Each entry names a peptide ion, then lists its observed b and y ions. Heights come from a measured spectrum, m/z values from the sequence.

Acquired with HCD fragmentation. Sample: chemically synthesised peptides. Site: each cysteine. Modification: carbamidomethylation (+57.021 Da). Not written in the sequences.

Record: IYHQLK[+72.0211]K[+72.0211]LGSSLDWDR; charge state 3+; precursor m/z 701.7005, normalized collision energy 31
175.119: 1.00 = y1
277.155: 0.10 = b2
328.182: 0.13 = b5++
476.225: 0.28 = y3
528.298: 0.21 = b7++
542.272: 0.14 = b4
591.252: 0.34 = y4
613.351: 0.07 = b9++
655.356: 0.14 = b5
700.383: 0.10 = b11++
704.336: 0.14 = y5
724.873: 0.02 = y11++
791.368: 0.26 = y6
855.472: 0.26 = b6
878.400: 0.19 = y7
935.422: 0.92 = y8
995.505: 0.04 = y15++
1048.506: 0.16 = y9
1055.588: 0.20 = b7
1248.622: 0.16 = y10

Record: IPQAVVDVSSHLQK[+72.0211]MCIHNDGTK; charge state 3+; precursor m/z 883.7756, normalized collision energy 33
147.113: 0.48 = y1
211.144: 0.37 = b2
305.182: 0.47 = y3
339.203: 1.00 = b3
410.240: 0.49 = b4
420.209: 0.24 = y4
509.308: 0.23 = b5
534.252: 0.31 = y5
671.311: 0.55 = y6
822.472: 0.20 = b8

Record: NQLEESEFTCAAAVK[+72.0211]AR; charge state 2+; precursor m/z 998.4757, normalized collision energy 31
175.119: 0.29 = y1
243.109: 1.00 = b2
246.156: 0.19 = y2
356.193: 0.51 = b3
446.272: 0.45 = y3
459.745: 0.01 = y8++
485.235: 0.12 = b4
545.341: 0.16 = y4
614.278: 0.05 = b5
616.378: 0.22 = y5
687.415: 0.20 = y6
701.310: 0.05 = b6
758.452: 0.14 = y7
830.353: 0.03 = b7
877.425: 0.01 = y15++
977.421: 0.01 = b8
1019.530: 0.02 = y9

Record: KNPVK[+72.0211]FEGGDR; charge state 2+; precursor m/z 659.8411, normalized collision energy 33
175.119: 0.12 = y1
243.145: 0.09 = b2
320.195: 0.01 = b5++
404.189: 0.10 = y4
439.266: 0.01 = b4
440.712: 0.01 = y7++
490.246: 0.02 = y8++
533.231: 0.07 = y5
538.772: 0.28 = y9++
595.794: 0.03 = y10++
639.382: 0.01 = b5
680.300: 0.24 = y6
880.416: 0.34 = y7
979.484: 0.11 = y8
1076.537: 1.00 = y9
1190.580: 0.18 = y10

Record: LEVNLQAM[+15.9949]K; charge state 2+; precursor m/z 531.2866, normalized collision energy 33
147.113: 0.08 = y1
243.134: 1.00 = b2
294.148: 0.17 = y2
342.202: 0.05 = b3
360.689: 0.01 = y6++
365.185: 0.31 = y3
456.245: 0.03 = b4
493.244: 0.19 = y4
569.329: 0.02 = b5
606.328: 0.21 = y5
720.371: 0.42 = y6
819.439: 0.59 = y7
948.482: 0.17 = y8

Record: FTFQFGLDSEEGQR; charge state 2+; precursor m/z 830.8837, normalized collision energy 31
175.119: 0.62 = y1
249.123: 0.52 = b2
303.178: 0.04 = y2
360.199: 0.13 = y3
396.192: 0.10 = b3
489.242: 0.17 = y4
524.250: 0.13 = b4
569.262: 0.14 = y10++
618.284: 0.02 = y5
671.319: 0.04 = b5
705.316: 0.43 = y6
757.350: 0.06 = y13++
820.343: 0.39 = y7
841.424: 0.06 = b7
933.427: 0.28 = y8
956.451: 0.08 = b8
990.449: 1.00 = y9
1043.483: 0.05 = b9
1137.517: 0.70 = y10
1265.576: 0.09 = y11
1412.644: 0.04 = y12
1486.649: 0.01 = b13

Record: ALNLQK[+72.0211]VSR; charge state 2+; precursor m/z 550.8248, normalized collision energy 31
175.119: 0.76 = y1
185.128: 0.74 = b2
262.151: 0.31 = y2
299.171: 0.51 = b3
345.201: 0.01 = y5++
361.219: 0.27 = y3
401.743: 0.06 = y6++
412.255: 0.04 = b4
420.253: 0.01 = b7++
458.764: 0.05 = y7++
561.336: 0.61 = y4
689.394: 0.75 = y5
740.430: 0.02 = b6
802.478: 0.35 = y6
916.521: 1.00 = y7
1029.605: 0.01 = y8

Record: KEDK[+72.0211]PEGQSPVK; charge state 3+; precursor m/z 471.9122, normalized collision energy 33
147.113: 0.95 = y1
343.234: 0.26 = y3
430.266: 0.21 = y4
536.251: 0.25 = b9++
615.346: 0.36 = y6
744.389: 0.44 = y7
841.441: 1.00 = y8